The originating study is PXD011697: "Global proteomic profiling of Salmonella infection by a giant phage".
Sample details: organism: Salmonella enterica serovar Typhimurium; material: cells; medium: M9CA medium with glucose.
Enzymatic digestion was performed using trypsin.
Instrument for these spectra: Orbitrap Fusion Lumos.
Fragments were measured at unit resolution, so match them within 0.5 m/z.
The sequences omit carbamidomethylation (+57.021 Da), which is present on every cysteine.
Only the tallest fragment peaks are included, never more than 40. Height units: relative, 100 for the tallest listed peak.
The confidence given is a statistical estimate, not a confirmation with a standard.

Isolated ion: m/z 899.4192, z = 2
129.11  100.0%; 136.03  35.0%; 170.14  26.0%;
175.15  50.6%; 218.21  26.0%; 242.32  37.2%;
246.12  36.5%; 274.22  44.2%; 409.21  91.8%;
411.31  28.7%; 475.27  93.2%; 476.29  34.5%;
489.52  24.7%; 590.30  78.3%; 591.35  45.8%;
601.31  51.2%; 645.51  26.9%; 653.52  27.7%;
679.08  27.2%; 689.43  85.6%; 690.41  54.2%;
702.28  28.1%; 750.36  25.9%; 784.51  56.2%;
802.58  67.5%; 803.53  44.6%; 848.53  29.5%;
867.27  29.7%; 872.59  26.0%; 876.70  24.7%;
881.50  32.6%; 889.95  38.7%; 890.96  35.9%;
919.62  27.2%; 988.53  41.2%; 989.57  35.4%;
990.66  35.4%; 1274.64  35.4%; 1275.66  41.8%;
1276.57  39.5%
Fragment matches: 175.15 y1+, 274.22 y2+, 601.31 y5+, 702.28 y6+, 872.59 y8+, 246.12 b2+, 409.21 b3+, 218.21 a2+, 889.95 prec-H2O++, 136.03 imm. Y
Peptide call: NMYIDDSSGLTPTEVR
Assignment confidence: 99%
PTMs: none
Chemical formula: C75H120N20O29S
Monoisotopic mass: 1796.8251 Da
Precursor neutral mass: 1796.824 Da
Residues whose order the peaks leave open: N1-M2, I4-S8, G9-L10, P12-E14